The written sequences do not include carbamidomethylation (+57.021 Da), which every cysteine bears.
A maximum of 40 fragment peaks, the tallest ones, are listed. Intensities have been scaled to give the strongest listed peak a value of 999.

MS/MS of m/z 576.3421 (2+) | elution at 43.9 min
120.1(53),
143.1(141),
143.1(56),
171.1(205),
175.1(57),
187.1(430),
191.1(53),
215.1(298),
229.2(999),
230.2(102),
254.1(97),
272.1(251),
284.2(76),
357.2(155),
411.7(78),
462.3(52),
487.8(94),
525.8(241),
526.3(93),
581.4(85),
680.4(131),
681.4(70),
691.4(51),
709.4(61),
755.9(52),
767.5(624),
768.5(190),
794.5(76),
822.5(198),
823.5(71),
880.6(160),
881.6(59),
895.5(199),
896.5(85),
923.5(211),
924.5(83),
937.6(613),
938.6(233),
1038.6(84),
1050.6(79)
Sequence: GITIDISLWK(+6), 0.45
Precursor neutral mass: 1150.670 Da
What each peak is: 767.5 [y6], 880.6 [y7], 171.1 [b2], 272.1 [b3], 254.1 [b3-H2O], 143.1 [a2], 357.2 [a4], 768.5 [y6 isotope], 881.6 [y7 isotope]

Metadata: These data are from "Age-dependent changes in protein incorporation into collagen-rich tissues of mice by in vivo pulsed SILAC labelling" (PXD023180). Sample: Mus musculus. Sample conditions: treatment: pulsed SILAC heavy lysine diet. Digestion: trypsin. Ions fragmented via HCD. The fragment scans are low resolution (about ±0.5 m/z).